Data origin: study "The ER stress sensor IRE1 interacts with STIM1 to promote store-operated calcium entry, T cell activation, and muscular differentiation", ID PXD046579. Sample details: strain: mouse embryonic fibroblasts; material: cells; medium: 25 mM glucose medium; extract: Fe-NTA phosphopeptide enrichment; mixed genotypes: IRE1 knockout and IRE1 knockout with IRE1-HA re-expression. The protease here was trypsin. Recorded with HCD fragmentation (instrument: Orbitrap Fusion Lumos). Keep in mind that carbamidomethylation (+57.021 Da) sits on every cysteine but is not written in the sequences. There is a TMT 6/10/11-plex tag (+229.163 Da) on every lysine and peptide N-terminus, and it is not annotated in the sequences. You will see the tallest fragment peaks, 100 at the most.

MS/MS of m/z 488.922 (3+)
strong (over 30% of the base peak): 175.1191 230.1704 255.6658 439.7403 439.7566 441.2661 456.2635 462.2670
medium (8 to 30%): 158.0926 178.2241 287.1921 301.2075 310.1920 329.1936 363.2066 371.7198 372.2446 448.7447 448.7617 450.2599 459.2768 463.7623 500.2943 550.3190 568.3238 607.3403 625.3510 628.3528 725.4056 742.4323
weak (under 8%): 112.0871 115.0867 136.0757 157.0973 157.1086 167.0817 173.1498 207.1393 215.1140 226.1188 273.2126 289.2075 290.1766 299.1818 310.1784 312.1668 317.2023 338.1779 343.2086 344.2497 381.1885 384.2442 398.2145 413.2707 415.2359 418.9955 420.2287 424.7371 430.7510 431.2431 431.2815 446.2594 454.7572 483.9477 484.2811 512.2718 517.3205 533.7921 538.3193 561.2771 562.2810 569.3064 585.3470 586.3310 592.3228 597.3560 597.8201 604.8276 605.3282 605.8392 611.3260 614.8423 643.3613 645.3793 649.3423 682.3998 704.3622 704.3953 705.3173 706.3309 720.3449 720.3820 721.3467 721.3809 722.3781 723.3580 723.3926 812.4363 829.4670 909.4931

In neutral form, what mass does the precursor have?
From (m/z − 1.00728) × 3 we get 1463.744 Da.

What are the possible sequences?
AAS(+79.97)PSPQSVRR
Confidence: 99%

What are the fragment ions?
456.2635 = parent-H3PO4(3+) | 441.2661 = b3-H3PO4 | 230.1704 = cleaved tag | 175.1191 = y1 | 371.7198 = y6(2+) | 463.7623 = y8(2+) | 725.4056 = y6-NH3 | 625.3510 = b5-H3PO4 | 363.2066 = y6-NH3(2+) | 301.2075 = b1 | 372.2446 = b2 | 628.3528 = y5-NH3 | 500.2943 = y4-NH3 | 742.4323 = y6 | 158.0926 = y1-NH3 | 568.3238 = internal-PQSVR | 112.0871 = immonium R-NH3 | 517.3205 = y4 | 273.2126 = a1 | 533.7921 = y10-H3PO4(2+) | 812.4363 = y7-NH3 | 415.2359 = y7(2+) | 538.3193 = b4-H3PO4 | 344.2497 = a2 | 454.7572 = y8-H2O(2+) | 645.3793 = y5 | 343.2086 = internal-SVR | 157.1086 = y1-H2O | 829.4670 = y7 | 909.4931 = y8-NH3 | 705.3173 = b5-H2O

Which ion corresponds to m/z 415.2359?
m/z 415.2359 = y7(2+); the last 7 residues (SPQSVRR), charge 2+.

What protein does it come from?
Serine/arginine repetitive matrix protein 1 (Srrm1, Q52KI8), residues 777 to 787.